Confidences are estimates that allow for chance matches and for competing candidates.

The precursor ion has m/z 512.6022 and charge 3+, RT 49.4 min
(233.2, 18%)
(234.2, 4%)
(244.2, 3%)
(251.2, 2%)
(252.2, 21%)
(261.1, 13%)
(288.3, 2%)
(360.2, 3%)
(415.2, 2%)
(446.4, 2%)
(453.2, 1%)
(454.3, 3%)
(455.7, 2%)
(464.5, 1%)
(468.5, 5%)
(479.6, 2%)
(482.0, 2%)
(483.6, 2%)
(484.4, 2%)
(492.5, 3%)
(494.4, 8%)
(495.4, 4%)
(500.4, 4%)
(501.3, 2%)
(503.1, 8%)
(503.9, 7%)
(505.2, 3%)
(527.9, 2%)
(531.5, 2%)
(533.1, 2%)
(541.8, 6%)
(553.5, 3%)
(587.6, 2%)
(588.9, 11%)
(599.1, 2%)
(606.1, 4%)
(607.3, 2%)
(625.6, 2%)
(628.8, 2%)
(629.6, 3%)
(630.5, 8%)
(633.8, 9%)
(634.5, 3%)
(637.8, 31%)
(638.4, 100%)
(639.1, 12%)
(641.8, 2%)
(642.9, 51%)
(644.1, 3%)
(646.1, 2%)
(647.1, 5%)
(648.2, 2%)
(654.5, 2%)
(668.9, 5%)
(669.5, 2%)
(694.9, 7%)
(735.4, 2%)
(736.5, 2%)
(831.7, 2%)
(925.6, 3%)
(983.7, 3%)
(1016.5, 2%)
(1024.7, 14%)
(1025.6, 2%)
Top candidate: FIVDK(+8.01)ENEVSDPK(+8.01) (near certain, 99%)
Formula: C55[13C]12H106N12[15N]4O24 | Error: -0.1 ppm | Share of listed intensity explained: 56% | Bond coverage: 7 of 12 | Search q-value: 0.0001 | Source protein: Cell division protein FtsA (ftsA, P63764) | Location: 131-143 | Neutral mass: 1534.785 Da | Residues whose order the peaks leave open: D4-K5, E6-E8, S10-D11, P12-K13
Fragment assignments: 233.2 -> a2; 252.2 -> y2; 261.1 -> b2; 360.2 -> b3; 492.5 -> b8++; 541.8 -> b9++; 553.5 -> y5; 588.9 -> y10++; 633.8 -> b11-H2O++; 638.4 -> y11++; 642.9 -> b11++; 694.9 -> y12++; 925.6 -> y8

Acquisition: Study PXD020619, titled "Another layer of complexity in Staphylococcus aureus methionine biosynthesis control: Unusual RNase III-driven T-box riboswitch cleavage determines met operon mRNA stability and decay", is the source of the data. The sample under study is from Staphylococcus aureus subsp. aureus str. Newman. Protein cleavage by trypsin. The experiment used CID for fragmentation. Fragment m/z values are accurate only to about 0.5.